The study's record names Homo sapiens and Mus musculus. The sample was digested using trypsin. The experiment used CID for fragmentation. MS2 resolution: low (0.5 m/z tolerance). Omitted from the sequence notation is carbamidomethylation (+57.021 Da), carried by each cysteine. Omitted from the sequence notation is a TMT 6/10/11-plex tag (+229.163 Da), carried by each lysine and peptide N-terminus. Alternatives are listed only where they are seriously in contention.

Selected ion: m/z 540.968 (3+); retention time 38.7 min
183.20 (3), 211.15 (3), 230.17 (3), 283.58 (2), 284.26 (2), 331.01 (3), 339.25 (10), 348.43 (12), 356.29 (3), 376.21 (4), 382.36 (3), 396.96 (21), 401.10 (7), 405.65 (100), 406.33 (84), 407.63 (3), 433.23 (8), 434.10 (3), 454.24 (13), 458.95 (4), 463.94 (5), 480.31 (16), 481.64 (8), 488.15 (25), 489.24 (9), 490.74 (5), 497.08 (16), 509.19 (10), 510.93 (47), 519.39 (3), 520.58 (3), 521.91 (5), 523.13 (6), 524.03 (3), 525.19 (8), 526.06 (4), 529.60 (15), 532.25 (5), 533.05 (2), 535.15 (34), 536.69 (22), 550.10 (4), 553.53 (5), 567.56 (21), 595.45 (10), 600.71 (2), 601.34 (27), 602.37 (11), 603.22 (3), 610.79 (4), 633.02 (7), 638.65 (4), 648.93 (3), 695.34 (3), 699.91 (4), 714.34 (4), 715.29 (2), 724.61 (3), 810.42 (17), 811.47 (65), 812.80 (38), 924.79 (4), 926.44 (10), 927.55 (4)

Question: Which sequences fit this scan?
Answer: LHSQDPLLSPER (99%)

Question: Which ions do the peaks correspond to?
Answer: 348.43 (b4(2+)), 405.65 (b5(2+)), 406.33 (y7(2+)), 454.24 (b6(2+)), 463.94 (y8(2+)), 480.31 (b2), 488.15 (y4), 489.24 (y4 M+1), 510.93 (b7(2+)), 535.15 (precursor-18(3+)), 567.56 (b8(2+)), 601.34 (y5), 602.37 (y5 M+1), 695.34 (b4), 714.34 (y6), 810.42 (b5), 811.47 (y7), 926.44 (y8), 927.55 (y8 M+1)